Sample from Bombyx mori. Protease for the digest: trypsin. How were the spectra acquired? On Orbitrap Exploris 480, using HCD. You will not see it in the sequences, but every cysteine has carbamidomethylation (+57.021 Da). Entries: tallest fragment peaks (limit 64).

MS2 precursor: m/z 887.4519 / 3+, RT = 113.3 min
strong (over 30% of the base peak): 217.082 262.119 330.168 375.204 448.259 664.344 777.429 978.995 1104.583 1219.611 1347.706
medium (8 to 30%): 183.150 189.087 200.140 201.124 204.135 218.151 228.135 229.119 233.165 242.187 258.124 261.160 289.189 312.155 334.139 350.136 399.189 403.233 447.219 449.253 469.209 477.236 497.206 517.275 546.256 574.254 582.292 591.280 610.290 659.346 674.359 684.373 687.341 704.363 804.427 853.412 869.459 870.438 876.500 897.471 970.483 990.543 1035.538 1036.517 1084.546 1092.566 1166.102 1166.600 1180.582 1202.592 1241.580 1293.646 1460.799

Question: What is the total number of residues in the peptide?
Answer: Its length is 23 residues.

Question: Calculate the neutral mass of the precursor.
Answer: It is 2659.334 Da, since (m/z − 1.00728) × 3 gives that value.

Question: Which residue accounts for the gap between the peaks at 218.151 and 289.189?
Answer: That is a gap of 71.038, so it matches alanine (A) (residue mass 71.037).

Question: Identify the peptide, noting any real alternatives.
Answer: TDLFNIYGEFLKN[Deamidated]NNVIFNNAAK, probability 0.90; or TDLFNIYGEFLKNN[Deamidated]NVIFNNAAK, probability 0.05
The peaks do not settle the modification site.

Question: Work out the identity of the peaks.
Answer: 217.082 [b2], 330.168 [b3], 1219.611 [y11], 664.344 [y6], 777.429 [y7], 978.995 [y17^2], 375.204 [int LFN], 262.119 [int FN], 1104.583 [y10], 1347.706 [y12], 200.140 [y2-H2O], 1092.566 [y19^2], 189.087 [a2], 517.275 [y5], 233.165 [int LF-CO], 574.254 [b5-NH3], 897.471 [y16^2], 334.139 [int GEF], 218.151 [y2], 350.136 [int YGE], 261.160 [int LF], 704.363 [b6], 1166.600 [y20^2 isotope], 591.280 [b5], 228.135 [int NI], 990.543 [y9], 674.359 [y12^2], 403.233 [y4], 970.483 [y17-NH3^2], 1035.538 [y18^2], 497.206 [int YGEF], 289.189 [y3], 687.341 [b6-NH3], 477.236 [b4], 1460.799 [y13], 804.427 [y14^2], 201.124 [y2-NH3], 1202.592 [y11-NH3], 242.187 [int LK], 229.119 [int DL], 1166.102 [y20^2], 876.500 [y8], 312.155 [b3-H2O]

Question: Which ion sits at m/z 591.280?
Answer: That's b5 at m/z 591.280, in other words the first 5 residues (TDLFN), charge 1+.

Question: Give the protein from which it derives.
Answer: Transferrin (692564, O97158), residues 633 to 655.

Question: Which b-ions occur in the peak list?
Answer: b2, b3, b4, b5 and b6.